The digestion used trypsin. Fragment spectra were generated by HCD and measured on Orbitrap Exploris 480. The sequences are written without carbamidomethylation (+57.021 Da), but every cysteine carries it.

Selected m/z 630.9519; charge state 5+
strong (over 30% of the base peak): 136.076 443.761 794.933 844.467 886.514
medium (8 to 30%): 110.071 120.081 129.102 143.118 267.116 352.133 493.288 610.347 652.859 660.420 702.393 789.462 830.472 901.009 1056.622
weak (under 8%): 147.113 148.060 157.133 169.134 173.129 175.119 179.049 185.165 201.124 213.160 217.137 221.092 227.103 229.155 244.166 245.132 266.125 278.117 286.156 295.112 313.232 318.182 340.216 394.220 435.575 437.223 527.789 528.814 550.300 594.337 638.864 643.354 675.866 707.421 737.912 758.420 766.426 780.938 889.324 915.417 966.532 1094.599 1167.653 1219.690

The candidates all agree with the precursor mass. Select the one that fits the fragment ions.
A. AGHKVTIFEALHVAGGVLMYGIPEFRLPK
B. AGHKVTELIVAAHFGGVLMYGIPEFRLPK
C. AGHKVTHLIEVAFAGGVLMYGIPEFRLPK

A fits best. The b and y ions that match come to 27 for A, 21 for B and 22 for C.

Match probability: 99%
Identified fragments: y7 (886.514) | y7²⁺ (443.761) | imm. Y (136.076) | b17²⁺ (844.467) | b16²⁺ (794.933) | b18²⁺ (901.009) | imm. H (110.071) | imm. F (120.081) | internal-MYG (352.133) | y5 (660.420) | y10²⁺ (610.347) | b12²⁺ (652.859) | b13²⁺ (702.393) | y1-H2O (129.102) | b5 (493.288) | y9 (1056.622) | y6 (789.462) | internal-MY-CO (267.116) | b4 (394.220) | b3 (266.125) | internal-VL (213.160) | internal-LM-CO (217.137) | b11 (1167.653) | internal-YG (221.092) | b14²⁺ (737.912) | y11²⁺ (675.866) | y9²⁺ (528.814) | b19²⁺ (966.532) | y2 (244.166) | internal-MY (295.112) | internal-PE (227.103) | internal-VL-CO (185.165) | b15²⁺ (766.426) | b7 (707.421) | y1 (147.113) | b6 (594.337) | internal-PEFRL (643.354) | internal-VT (201.124) | internal-LM (245.132) | b10²⁺ (527.789) | b12³⁺ (435.575) | y10 (1219.690) | internal-VT-CO (173.129)